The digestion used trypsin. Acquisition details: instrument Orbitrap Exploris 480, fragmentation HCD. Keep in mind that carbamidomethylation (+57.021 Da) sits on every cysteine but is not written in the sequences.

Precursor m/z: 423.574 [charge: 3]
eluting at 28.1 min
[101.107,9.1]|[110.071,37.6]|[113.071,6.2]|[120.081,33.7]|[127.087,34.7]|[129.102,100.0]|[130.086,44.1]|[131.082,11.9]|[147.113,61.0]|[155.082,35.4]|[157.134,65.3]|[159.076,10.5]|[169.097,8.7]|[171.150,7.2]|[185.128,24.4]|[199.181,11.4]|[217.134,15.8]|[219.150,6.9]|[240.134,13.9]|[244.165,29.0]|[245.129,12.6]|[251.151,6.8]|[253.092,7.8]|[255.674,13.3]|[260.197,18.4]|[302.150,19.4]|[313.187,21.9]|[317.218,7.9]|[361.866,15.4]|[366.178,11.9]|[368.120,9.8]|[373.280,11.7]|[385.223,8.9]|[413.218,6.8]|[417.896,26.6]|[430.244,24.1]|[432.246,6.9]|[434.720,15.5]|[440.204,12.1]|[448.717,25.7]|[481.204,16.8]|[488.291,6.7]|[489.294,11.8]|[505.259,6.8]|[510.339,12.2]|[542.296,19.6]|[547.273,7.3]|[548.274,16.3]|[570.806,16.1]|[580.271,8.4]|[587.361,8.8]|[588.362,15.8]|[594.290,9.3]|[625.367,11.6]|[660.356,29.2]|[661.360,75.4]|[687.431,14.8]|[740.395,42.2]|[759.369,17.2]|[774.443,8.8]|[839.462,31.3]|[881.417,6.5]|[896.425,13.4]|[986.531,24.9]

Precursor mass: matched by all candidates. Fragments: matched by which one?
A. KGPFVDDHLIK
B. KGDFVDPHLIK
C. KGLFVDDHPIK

A, that is, KGPFVDDHLIK. Ion types: b and y; matched: 17 for A, 11 for B and 5 for C.

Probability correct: 90%
Fragment matches: [(129.102, "y(1)-H2O"), (147.113, "y(1)"), (130.086, "y(1)-NH3"), (740.395, "y(6)"), (110.071, "immonium H"), (155.082, "GP internal"), (127.087, "GP-CO internal"), (120.081, "immonium F"), (839.462, "y(7)"), (417.896, "prec-NH3^3+"), (448.717, "b(8)^2+"), (986.531, "y(8)"), (430.244, "b(4)"), (313.187, "y(5)^2+"), (542.296, "y(9)^2+"), (302.150, "GPF internal"), (260.197, "y(2)"), (759.369, "b(7)"), (481.204, "DDHL internal"), (570.806, "y(10)^2+"), (217.134, "PF-CO internal"), (361.866, "y(9)^3+"), (896.425, "b(8)"), (255.674, "y(4)^2+"), (245.129, "PF internal"), (510.339, "y(4)"), (440.204, "b(8)-NH3^2+"), (366.178, "DHL internal"), (373.280, "y(3)"), (625.367, "y(5)"), (368.120, "DDH internal"), (101.107, "a(1)"), (169.097, "b(2)-NH3"), (253.092, "DH internal"), (251.151, "HL internal"), (413.218, "b(4)-NH3"), (505.259, "b(9)^2+")]